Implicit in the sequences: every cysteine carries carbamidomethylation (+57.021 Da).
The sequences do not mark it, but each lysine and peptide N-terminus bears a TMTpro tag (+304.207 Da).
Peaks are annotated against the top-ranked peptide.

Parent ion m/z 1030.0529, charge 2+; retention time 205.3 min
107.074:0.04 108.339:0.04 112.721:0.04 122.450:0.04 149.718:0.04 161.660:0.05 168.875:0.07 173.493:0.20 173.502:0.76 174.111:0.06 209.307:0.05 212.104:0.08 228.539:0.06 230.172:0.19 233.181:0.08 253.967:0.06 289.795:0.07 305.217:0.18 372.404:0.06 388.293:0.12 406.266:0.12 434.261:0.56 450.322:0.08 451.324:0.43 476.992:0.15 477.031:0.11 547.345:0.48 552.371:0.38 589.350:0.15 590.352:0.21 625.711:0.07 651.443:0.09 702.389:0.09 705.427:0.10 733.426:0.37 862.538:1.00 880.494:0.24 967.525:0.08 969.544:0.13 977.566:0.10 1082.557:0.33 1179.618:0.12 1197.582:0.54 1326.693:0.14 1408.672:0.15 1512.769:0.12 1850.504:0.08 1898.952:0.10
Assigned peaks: {"internal PN": 212.104, "tag ion": 305.217, "a1+": 406.266, "b1+": 434.261, "y1+": 451.324, "b2+": 547.345, "y2+": 552.371, "y3+": 651.443, "a3+": 705.427, "b3+": 733.426, "y5+": 862.538, "b4+": 880.494, "b5+": 967.525, "y6+": 977.566, "b6+": 1082.557, "y8+": 1179.618, "b7+": 1197.582, "y9+": 1326.693, "b9+": 1408.672, "y10+": 1512.769}
Best candidate: ELWFSDDPNVTK [0.99]
Modifications: only the fixed ones; Chemical formula: C82[13C]14H145N17[15N]4O28; Calculated monoisotopic mass: 2058.0919 Da; Mass error: -0.3 ppm; Matched intensity: 64%; Backbone bonds with an ion: 10 of 11; Protein match: Apoptosis-inducing factor 1, mitochondrial (Aifm1, Q9Z0X1); Residues: 177-188

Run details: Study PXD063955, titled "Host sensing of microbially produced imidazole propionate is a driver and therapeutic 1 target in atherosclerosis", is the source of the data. Sample origin: Mus musculus. The protease here was trypsin. Fragmentation by HCD; spectra measured on Orbitrap Fusion.